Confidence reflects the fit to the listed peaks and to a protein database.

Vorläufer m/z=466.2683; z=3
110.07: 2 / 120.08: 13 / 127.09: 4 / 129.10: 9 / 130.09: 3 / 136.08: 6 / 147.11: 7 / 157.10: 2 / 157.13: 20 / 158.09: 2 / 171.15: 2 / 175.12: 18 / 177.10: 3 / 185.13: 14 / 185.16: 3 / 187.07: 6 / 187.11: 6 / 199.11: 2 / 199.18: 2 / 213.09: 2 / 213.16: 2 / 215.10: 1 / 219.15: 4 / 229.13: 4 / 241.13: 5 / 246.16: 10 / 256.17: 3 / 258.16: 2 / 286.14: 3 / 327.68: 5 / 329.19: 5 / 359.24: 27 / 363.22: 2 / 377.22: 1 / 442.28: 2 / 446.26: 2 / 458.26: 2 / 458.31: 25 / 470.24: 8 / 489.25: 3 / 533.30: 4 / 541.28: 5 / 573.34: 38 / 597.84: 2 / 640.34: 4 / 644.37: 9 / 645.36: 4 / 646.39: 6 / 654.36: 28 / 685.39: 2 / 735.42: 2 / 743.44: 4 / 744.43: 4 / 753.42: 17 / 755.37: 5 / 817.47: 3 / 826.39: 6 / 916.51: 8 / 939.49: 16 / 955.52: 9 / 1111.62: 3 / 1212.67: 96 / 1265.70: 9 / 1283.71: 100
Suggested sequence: LATRPDVADVIAR
Certainty: almost certain
Calculated mass: 1395.7834 Da | Backbone bonds with an ion: 11 of 12 | Protein match: DNA replication licensing factor MCM5 (NEMVEDRAFT_v1g238608, A7RIT1) | Protein positions: 321-333 | Precursor neutral mass: 1395.783 Da | Stretches of unproven order: P5-D6
Peak annotations:
| m/z | ion |
|---|---|
| 157.13 | a2 |
| 158.09 | y1-NH3 |
| 175.12 | y1 |
| 185.13 | b2 |
| 185.16 | internal VI-CO |
| 187.07 | internal AD |
| 187.11 | internal DV-CO |
| 213.09 | internal PD |
| 213.16 | internal VI |
| 215.10 | internal DV |
| 229.13 | y2-NH3 |
| 246.16 | y2 |
| 258.16 | internal TR |
| 286.14 | internal DVA |
| 327.68 | b6(2+) |
| 329.19 | internal ATR |
| 359.24 | y3 |
| 363.22 | y7-H2O(2+) |
| 377.22 | b7(2+) |
| 442.28 | b4 |
| 458.31 | y4 |
| 470.24 | internal TRPD |
| 573.34 | y5 |
| 597.84 | y11-H2O(2+) |
| 644.37 | y6 |
| 654.36 | b6 |
| 735.42 | b7-H2O |
| 743.44 | y7 |
| 753.42 | b7 |
| 939.49 | b9 |
| 955.52 | y9 |
| 1111.62 | y10 |
| 1212.67 | y11 |
| 1265.70 | y12-H2O |
| 1283.71 | y12 |

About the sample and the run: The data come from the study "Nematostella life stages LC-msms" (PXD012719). Taxon: Nematostella vectensis. Proteins were digested with trypsin. Acquisition was done on Q Exactive. Multiply charged fragments may be listed at their singly charged m/z, since the data were charge-deconvoluted.